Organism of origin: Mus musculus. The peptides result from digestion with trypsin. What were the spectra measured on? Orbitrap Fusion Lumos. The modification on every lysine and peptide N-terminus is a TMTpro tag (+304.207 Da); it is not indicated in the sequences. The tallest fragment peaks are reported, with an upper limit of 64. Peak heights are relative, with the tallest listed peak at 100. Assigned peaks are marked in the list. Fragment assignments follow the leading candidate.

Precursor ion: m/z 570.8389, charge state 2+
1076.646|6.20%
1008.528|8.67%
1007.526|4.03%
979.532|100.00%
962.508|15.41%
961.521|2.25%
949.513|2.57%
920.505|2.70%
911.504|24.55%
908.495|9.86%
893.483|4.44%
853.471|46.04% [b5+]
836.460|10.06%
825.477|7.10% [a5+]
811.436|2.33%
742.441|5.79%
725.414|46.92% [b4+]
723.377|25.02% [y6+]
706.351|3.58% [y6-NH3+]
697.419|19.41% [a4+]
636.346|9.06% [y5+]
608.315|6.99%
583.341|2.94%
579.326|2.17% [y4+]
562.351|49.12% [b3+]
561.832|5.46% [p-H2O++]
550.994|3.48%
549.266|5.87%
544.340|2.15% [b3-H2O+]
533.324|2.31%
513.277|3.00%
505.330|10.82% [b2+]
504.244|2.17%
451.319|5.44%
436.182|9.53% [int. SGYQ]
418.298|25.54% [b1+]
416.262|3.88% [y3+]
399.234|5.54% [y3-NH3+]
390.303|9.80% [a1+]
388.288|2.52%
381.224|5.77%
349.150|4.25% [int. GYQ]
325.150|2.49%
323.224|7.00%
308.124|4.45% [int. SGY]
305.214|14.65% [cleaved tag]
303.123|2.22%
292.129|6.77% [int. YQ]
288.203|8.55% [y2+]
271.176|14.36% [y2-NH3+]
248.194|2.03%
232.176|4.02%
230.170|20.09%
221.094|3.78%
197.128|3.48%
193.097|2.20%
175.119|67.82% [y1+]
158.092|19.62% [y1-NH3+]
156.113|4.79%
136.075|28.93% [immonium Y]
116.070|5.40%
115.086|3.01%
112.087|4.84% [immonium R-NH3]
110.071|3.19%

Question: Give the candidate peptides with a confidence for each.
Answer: LSGYQLR
Confidence: probable
Runners-up: LSGYQIR, unlikely
Leucine and isoleucine cannot be told apart here.

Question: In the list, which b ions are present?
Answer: b1, b2, b3, b4 and b5.

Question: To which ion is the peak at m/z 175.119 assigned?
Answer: The annotation at m/z 175.119 is y1+, which stands for the last residue (R), charge 1+.

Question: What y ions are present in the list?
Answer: y1, y2, y3, y4, y5 and y6.